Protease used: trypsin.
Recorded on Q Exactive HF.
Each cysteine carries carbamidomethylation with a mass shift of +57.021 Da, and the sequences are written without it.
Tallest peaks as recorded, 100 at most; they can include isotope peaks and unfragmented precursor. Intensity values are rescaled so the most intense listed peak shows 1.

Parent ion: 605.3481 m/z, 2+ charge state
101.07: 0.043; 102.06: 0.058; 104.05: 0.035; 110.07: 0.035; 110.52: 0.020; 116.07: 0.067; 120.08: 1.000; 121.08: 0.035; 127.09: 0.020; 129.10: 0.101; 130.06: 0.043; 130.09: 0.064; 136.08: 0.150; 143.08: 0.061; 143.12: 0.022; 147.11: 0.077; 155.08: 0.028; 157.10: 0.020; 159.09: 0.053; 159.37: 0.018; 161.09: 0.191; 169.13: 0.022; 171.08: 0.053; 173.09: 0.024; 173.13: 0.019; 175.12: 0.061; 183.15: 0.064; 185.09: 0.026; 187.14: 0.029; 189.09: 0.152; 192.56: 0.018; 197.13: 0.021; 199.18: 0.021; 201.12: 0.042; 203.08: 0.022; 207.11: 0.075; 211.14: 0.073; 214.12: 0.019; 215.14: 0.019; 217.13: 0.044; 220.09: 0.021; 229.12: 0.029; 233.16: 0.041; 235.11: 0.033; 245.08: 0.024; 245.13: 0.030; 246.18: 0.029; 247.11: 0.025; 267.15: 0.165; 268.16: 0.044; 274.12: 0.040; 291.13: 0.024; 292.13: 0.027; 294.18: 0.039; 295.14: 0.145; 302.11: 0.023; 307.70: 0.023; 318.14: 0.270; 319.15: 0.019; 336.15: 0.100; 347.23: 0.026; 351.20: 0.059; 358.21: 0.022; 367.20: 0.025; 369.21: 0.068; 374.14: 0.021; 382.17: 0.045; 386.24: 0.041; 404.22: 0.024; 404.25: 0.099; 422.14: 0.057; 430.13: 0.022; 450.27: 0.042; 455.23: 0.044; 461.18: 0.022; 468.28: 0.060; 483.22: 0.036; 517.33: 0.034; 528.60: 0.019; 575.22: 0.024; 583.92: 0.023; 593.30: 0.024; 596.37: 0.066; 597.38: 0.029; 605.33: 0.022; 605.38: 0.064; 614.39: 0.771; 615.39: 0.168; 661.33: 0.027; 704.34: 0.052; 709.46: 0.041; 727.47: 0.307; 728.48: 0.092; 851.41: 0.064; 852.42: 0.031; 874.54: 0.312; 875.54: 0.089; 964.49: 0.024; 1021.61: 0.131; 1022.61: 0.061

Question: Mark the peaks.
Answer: 120.08 (imm. F); 121.08 (imm. F isotope); 129.10 (y1-H2O); 130.09 (y1-NH3); 147.11 (y1); 161.09 (a2); 171.08 (b2-H2O); 173.13 (internal-TV-CO); 183.15 (internal-LP-CO); 189.09 (b2); 201.12 (internal-TV); 207.11 (internal-SF-CO); 211.14 (internal-LP); 235.11 (internal-SF); 246.18 (y2); 267.15 (internal-FF-CO); 268.16 (internal-PLG); 295.14 (internal-FF); 307.70 (y6++); 318.14 (b3-H2O); 319.15 (b3-H2O isotope); 336.15 (b3); 347.23 (y3); 358.21 (internal-FLP); 369.21 (internal-PLGT); 382.17 (internal-SFF); 386.24 (y4-H2O); 404.25 (y4); 455.23 (a4); 468.28 (internal-PLGTV); 483.22 (b4); 517.33 (y5); 596.37 (y6-H2O); 597.38 (y6-H2O isotope); 614.39 (y6); 615.39 (y6 isotope); 709.46 (y7-H2O); 727.47 (y7); 728.48 (y7 isotope); 874.54 (y8); 875.54 (y8 isotope); 1021.61 (y9); 1022.61 (y9 isotope)

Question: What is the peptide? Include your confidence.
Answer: TSFFLPLGTVK
Posterior probability: 0.99

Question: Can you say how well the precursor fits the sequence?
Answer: m/z (calc) = 605.3475; error = +0.9 ppm.

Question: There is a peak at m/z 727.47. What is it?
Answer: At m/z 727.47: y7, corresponding to the last 7 residues (LPLGTVK), charge 1+.

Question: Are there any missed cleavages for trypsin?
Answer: The peptide contains none.

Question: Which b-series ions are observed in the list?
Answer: b2, b3 and b4.